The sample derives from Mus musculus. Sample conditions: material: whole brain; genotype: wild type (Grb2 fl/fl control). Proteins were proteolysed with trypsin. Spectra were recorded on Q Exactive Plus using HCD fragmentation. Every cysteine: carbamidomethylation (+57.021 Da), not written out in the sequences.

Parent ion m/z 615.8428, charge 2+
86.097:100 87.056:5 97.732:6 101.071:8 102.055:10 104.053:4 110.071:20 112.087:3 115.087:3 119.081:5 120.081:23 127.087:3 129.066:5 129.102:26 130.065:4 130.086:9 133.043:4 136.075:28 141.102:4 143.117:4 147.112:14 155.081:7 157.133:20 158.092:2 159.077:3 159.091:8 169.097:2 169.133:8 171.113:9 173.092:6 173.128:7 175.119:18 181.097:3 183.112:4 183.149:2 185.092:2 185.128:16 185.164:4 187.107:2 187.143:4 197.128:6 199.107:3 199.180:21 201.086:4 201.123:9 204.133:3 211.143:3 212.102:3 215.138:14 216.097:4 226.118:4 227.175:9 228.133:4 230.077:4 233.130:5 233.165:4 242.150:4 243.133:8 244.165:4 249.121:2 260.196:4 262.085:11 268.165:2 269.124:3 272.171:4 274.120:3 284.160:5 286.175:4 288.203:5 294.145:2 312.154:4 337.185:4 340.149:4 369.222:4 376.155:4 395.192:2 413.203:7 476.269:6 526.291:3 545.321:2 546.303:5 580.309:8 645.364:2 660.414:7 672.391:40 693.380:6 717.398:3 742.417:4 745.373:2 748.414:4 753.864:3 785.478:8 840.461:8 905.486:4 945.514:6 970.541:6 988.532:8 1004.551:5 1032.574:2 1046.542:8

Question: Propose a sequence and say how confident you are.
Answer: ALTCIPVSELK
Estimated confidence: almost certain, 99%
Also possible: -

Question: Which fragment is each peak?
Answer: 86.097 is immonium L/I, 102.055 is immonium E, 129.102 is y1-18, 130.086 is y1-17, 133.043 is immonium C(cam), 147.112 is y1, 157.133 is a2, 185.128 is b2, 260.196 is y2, 268.165 is b3-18, 284.160 is int PVS, 286.175 is b3, 413.203 is int PVSE, 476.269 is y4, 672.391 is y6, 785.478 is y7, 945.514 is y8